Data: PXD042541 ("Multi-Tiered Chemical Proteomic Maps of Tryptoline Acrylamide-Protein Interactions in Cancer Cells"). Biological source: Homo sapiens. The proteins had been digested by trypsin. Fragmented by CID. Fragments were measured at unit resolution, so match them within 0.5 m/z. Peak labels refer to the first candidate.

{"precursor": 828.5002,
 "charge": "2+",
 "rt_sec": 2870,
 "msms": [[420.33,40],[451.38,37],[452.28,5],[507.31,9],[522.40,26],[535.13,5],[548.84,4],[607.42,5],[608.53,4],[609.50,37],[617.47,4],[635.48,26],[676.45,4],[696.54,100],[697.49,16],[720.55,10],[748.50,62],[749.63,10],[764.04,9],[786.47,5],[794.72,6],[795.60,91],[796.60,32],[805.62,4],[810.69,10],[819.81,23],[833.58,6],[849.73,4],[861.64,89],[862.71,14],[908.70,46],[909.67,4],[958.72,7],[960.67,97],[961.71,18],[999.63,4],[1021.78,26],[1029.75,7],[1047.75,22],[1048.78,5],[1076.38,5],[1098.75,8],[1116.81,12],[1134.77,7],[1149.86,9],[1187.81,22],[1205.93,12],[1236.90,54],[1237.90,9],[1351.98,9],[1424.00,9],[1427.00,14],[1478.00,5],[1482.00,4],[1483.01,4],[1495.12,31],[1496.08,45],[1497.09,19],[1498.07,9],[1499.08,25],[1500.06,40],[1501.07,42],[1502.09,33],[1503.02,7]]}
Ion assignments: 451.38 = y1 +K(tmtpro), 522.40 = y2 +A, 609.50 = y3 +S, 696.54 = y4 +S, 795.60 = y5 +V, 908.70 = y6 +I, 1021.78 = y7 +L, 1149.86 = y8 +Q, 1236.90 = y9 +S, 420.33 = b1 +(tmtpro)-D, 507.31 = b2 +S, 635.48 = b3 +Q, 748.50 = b4 +L, 861.64 = b5 +I, 960.67 = b6 +V, 1047.75 = b7 +S, 1134.77 = b8 +S, 617.47 = b3-H2O, 1029.75 = b7-H2O, 1116.81 = b8-H2O, 1187.81 = b9-H2O, 607.42 = a3, 720.55 = a4, 833.58 = a5, 819.81 = precursor-H2O 2+, 452.28 = y1 isotope, 697.49 = y4 isotope, 749.63 = b4 isotope, 796.60 = y5 isotope, 862.71 = b5 isotope, 909.67 = y6 isotope, 961.71 = b6 isotope, 1048.78 = b7 isotope, 1237.90 = y9 isotope
Top hit: (tmtpro)-DSQLIVSSAK(tmtpro) [0.99]
PTMs: a TMTpro tag on the N-terminus and a TMTpro tag on K10
Elemental formula: C60[13C]14H128N14[15N]4O23
Theoretical neutral mass: 1654.9751 Da
Precursor mass error: +6.5 ppm
Explained intensity: 72%
Observed mass: 1654.986 Da
Residues the ladder does not order: none